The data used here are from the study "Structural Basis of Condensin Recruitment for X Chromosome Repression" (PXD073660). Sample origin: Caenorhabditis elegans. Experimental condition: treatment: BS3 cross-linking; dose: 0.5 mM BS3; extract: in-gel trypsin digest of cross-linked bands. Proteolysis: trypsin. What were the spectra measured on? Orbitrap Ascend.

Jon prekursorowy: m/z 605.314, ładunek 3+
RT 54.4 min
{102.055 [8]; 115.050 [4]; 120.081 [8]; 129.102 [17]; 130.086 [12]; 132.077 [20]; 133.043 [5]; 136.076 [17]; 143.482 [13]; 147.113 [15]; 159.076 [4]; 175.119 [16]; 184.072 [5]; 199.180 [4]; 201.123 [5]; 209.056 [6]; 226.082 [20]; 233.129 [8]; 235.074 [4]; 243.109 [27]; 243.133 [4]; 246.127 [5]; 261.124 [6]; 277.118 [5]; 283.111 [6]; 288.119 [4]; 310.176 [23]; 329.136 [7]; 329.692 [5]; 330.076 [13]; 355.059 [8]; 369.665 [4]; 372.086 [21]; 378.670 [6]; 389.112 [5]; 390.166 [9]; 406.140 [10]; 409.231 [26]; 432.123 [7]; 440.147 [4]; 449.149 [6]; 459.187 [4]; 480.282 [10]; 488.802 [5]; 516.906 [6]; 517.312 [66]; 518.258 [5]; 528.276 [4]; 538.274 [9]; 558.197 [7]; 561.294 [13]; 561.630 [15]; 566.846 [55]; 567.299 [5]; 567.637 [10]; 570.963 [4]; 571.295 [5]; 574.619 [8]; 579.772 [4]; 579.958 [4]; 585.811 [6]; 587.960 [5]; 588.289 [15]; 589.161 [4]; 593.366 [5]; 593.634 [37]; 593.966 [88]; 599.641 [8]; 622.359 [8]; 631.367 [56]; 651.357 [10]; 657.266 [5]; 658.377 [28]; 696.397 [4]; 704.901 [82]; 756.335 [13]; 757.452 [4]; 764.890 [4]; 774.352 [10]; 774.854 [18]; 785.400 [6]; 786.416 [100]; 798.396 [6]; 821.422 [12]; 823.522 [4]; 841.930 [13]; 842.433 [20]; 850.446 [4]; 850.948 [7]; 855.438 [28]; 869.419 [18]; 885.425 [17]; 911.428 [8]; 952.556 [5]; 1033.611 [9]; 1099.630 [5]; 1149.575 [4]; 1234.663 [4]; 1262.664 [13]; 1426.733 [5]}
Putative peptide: NQM(diox)FEVGNRLLGIYK - 0.90
Backbone bonds with an ion: 11 of 14; Source protein: Chromosome condensation protein dpy-27 (dpy-27, P48996); Protein positions: 1309-1323; Residues the ladder does not order: N8-L10, G12-I13
Marked peaks:
| m/z | ion |
|---|---|
| 147.113 | y1 |
| 310.176 | y2 |
| 480.282 | y4 |
| 593.366 | y5 |
| 488.802 | y8++ |
| 1033.611 | y9 |
| 517.312 | y9++ |
| 566.846 | y10++ |
| 631.367 | y11++ |
| 704.901 | y12++ |
| 786.416 | y13++ |
| 850.446 | y14++ |
| 567.299 | y14+++ |
| 243.109 | b2 |
| 406.140 | b3 |
| 129.102 | y1-H2O |
| 130.086 | y1-NH3 |
| 622.359 | y11-H2O++ |
| 841.930 | y14-NH3++ |
| 226.082 | b2-NH3 |
| 389.112 | b3-NH3 |
| 599.641 | precursor-NH3+++ |
| 277.118 | int(FE) |
| 440.147 | int(M(diox)FE) |
| 102.055 | Imm-E |
| 120.081 | Imm-F |
| 136.076 | Imm-Y |
| 842.433 | y14-NH3++ iso1 |
| 850.948 | y14++ iso1 |